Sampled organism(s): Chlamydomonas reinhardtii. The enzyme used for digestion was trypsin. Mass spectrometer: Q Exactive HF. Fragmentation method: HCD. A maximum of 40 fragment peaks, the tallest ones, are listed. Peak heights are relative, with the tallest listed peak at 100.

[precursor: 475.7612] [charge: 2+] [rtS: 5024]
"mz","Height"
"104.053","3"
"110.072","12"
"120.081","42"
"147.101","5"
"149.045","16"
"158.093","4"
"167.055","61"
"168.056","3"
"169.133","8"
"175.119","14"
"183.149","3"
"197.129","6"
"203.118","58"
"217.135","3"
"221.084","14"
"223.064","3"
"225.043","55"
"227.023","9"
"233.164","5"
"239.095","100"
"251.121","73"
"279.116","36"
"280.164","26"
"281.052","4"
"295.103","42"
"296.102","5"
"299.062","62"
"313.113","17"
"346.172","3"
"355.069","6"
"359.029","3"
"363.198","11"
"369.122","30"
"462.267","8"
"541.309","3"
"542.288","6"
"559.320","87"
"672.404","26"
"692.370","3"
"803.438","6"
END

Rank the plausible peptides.
1. FMLPVSTR, 99%

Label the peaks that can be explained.
559.320 → y5+
251.121 → a2+
120.081 → Imm-F
279.116 → b2+
672.404 → y6+
280.164 → y5++
175.119 → y1+
363.198 → y3+
462.267 → y4+
803.438 → y7+
542.288 → y5-NH3+
158.093 → y1-NH3+
346.172 → y3-NH3+
104.053 → Imm-M
541.309 → y5-H2O+

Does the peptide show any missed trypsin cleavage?
No missed sites.

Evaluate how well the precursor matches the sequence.
Taking 475.7600 as the calculated m/z, the error equals +2.4 ppm.

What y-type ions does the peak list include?
y1, y3, y4, y5, y6 and y7.